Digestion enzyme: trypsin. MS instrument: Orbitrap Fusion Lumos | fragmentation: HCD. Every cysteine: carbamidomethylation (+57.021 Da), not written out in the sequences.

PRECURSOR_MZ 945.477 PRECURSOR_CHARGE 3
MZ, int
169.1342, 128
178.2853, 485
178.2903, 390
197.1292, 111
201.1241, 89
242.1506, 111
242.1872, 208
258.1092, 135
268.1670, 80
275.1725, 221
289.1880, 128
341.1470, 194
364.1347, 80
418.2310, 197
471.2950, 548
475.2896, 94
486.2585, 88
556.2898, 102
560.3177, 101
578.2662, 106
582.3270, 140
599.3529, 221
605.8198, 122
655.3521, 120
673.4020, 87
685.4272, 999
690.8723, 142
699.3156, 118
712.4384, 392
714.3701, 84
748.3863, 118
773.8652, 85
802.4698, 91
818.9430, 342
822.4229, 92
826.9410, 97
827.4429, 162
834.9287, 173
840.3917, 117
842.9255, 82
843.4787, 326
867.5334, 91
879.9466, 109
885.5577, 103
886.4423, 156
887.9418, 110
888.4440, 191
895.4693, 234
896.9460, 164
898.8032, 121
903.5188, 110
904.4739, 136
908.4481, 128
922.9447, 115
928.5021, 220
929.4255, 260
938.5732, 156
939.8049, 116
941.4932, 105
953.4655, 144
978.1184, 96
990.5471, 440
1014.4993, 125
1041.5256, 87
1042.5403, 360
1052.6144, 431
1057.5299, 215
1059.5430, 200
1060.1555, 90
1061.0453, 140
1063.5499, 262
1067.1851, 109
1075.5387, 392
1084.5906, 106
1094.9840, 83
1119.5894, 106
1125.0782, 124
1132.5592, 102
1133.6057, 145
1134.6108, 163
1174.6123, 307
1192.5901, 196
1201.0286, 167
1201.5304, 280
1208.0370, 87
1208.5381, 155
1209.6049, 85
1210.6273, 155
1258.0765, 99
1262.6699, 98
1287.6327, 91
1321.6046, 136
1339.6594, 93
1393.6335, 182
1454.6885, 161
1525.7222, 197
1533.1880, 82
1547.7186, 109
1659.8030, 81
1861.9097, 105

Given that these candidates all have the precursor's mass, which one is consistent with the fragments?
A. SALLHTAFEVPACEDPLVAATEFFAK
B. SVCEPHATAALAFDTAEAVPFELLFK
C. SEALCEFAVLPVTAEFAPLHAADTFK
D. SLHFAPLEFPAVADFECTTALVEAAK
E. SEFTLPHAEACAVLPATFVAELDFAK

The answer is D.

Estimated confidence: very strong, 99%
Labelled peaks: 201.1241 = b2 | 242.1506 = int(AVA) | 268.1670 = int(PAV) | 289.1880 = y3 | 418.2310 = y4 | 556.2898 = b5 | 605.8198 = b11²⁺ | 655.3521 = b12²⁺ | 690.8723 = b13²⁺ | 748.3863 = b14²⁺ | 802.4698 = y8 | 886.4423 = b16²⁺ | 887.9418 = y17-H2O²⁺ | 888.4440 = y17-H2O²⁺ isotope | 895.4693 = b8 | 896.9460 = y17²⁺ | 903.5188 = y9 | 939.8049 = precursor-NH3³⁺ | 1042.5403 = b9 | 1063.5499 = y10 | 1192.5901 = y11 | 1210.6273 = b11 | 1339.6594 = y12 | 1454.6885 = y13 | 1525.7222 = y14